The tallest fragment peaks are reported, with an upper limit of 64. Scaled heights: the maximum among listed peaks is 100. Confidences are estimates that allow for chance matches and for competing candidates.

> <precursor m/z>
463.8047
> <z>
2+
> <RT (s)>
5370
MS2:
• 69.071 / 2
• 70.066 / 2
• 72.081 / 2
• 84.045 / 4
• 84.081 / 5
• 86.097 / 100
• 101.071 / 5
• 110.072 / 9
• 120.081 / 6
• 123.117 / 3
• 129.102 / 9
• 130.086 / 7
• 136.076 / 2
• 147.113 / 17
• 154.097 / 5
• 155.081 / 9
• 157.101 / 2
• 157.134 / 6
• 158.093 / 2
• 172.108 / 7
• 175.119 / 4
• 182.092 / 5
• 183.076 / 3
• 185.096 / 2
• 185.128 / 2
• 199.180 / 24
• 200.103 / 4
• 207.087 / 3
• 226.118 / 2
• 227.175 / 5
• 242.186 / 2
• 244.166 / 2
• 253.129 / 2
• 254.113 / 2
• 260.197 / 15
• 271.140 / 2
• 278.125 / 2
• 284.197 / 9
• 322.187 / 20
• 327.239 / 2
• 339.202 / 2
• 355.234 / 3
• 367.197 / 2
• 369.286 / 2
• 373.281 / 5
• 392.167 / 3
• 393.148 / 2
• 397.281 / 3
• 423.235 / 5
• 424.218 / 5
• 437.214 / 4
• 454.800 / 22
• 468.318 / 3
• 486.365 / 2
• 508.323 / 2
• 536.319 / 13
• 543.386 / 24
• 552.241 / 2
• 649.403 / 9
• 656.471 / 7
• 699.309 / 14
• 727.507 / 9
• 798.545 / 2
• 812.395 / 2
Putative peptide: QAALGLILK (almost certain, 99%)
PTMs: none; Elemental formula: C43H79N11O11; Error: -1.3 ppm; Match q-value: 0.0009; Protein match: Methylcrotonoyl-CoA carboxylase subunit alpha, mitochondrial (MCCC1, Q96RQ3); Position in protein: 510-518; Termini: one end was not made by the enzyme
Marked peaks: 147.113: y1; 260.197: y2; 373.281: y3; 486.365: y4; 543.386: y5; 656.471: y6; 727.507: y7; 798.545: y8; 200.103: b2; 271.140: b3; 129.102: y1-H2O; 130.086: y1-NH3; 242.186: y2-H2O; 182.092: b2-H2O; 183.076: b2-NH3; 253.129: b3-H2O; 254.113: b3-NH3; 367.197: b4-NH3; 423.235: b5-H2O; 424.218: b5-NH3; 536.319: b6-H2O; 649.403: b7-H2O; 101.071: a1; 172.108: a2; 454.800: p-H2O²⁺; 157.134: internal-AL-CO; 185.128: internal-AL; 199.180: internal-LI-CO; 227.175: internal-LI; 284.197: internal-LGL; 355.234: internal-ALGL; 397.281: internal-LGLI; 84.045: imm. Q-NH3; 84.081: imm. K-NH3; 86.097: imm. L/I

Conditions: Source species: Homo sapiens. Cleaved with trypsin. For these measurements the instrument was Q Exactive HF and fragmentation was done by HCD.